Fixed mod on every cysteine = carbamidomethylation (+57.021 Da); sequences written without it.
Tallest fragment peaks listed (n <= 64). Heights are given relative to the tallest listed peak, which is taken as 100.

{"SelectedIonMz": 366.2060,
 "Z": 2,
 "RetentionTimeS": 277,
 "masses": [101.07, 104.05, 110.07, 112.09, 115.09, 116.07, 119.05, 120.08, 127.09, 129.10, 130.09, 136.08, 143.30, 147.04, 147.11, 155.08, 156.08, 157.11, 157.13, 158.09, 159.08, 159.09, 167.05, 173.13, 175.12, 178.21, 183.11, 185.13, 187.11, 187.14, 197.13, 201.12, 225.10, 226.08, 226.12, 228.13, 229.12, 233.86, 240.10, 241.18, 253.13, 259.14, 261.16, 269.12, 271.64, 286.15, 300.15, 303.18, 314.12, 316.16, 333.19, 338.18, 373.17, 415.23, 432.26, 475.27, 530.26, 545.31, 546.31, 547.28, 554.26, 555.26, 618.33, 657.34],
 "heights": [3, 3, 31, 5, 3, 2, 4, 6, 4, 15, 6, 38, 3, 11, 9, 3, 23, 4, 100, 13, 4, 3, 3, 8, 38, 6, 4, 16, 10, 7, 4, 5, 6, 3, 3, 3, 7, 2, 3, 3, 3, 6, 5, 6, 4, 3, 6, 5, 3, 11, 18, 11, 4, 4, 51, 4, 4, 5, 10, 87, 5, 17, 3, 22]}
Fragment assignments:
| m/z | ion |
|---|---|
| 157.13 | a2 |
| 547.28 | y5 |
| 432.26 | y4 |
| 175.12 | y1 |
| 333.19 | y3 |
| 185.13 | b2 |
| 158.09 | y1-NH3 |
| 316.16 | y3-NH3 |
| 229.12 | internal ID |
| 259.14 | y2-NH3 |
| 300.15 | b3 |
| 201.12 | internal ID-CO |
| 112.09 | immonium R-NH3 |
| 530.26 | y5-NH3 |
| 415.23 | y4-NH3 |
| 159.08 | internal GT |
Peptide call: AIDVGTR (75%)
Observed mass: 730.397 Da

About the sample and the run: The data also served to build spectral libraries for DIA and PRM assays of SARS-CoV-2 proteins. The digestion used trypsin. Mass spectrometer: Orbitrap Fusion Lumos.